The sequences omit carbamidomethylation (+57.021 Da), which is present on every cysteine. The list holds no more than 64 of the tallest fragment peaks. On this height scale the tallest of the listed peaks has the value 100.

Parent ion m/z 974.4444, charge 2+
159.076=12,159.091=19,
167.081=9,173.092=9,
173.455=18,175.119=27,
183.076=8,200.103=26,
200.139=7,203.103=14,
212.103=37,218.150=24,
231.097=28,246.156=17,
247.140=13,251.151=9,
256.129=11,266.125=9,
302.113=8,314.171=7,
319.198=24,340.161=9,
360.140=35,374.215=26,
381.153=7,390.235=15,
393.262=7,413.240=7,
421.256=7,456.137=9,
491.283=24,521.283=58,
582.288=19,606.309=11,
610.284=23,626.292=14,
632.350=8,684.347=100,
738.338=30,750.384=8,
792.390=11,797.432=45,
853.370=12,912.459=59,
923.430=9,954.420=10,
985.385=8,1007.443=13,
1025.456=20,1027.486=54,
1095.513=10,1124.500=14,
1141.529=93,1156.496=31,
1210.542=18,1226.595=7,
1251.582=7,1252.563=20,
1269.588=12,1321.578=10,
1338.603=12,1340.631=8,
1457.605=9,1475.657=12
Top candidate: TEELHQDTAMWDTATAK
Confidence in the match: firm, 99%
Calculated monoisotopic mass: 1946.8680 Da
Bonds covered: 14 of 16
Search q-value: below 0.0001
Organism: Fusobacterium nucleatum
Precursor neutral mass: 1946.874 Da
Assignments:
159.076=12 "?",159.091=19 "imm W",
167.081=9 "?",173.092=9 "?",
173.455=18 "?",175.119=27 "?",
183.076=8 "?",200.103=26 "?",
200.139=7 "y2-H2O",203.103=14 "a2",
212.103=37 "?",218.150=24 "y2",
231.097=28 "b2",246.156=17 "?",
247.140=13 "?",251.151=9 "?",
256.129=11 "?",266.125=9 "?",
302.113=8 "?",314.171=7 "?",
319.198=24 "y3",340.161=9 "?",
360.140=35 "b3",374.215=26 "?",
381.153=7 "internal HQD",390.235=15 "y4",
393.262=7 "?",413.240=7 "?",
421.256=7 "?",456.137=9 "?",
491.283=24 "y5",521.283=58 "?",
582.288=19 "a5",606.309=11 "y6",
610.284=23 "b5",626.292=14 "?",
632.350=8 "?",684.347=100 "?",
738.338=30 "b6",750.384=8 "?",
792.390=11 "y7",797.432=45 "?",
853.370=12 "b7",912.459=59 "?",
923.430=9 "y8",954.420=10 "b8",
985.385=8 "?",1007.443=13 "b9-H2O",
1025.456=20 "b9",1027.486=54 "?",
1095.513=10 "y10",1124.500=14 "?",
1141.529=93 "?",1156.496=31 "b10",
1210.542=18 "y11",1226.595=7 "?",
1251.582=7 "?",1252.563=20 "?",
1269.588=12 "?",1321.578=10 "y12-NH3",
1338.603=12 "y12",1340.631=8 "?",
1457.605=9 "b12",1475.657=12 "y13"

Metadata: This sample is of Fusobacterium nucleatum subsp. nucleatum ATCC 23726 origin. Experimental condition: strain: ATCC 23726; material: cells; genome: NZ_CP028109.1. Protease used: trypsin. The instrument in this experiment was Orbitrap Fusion; ions were fragmented by HCD.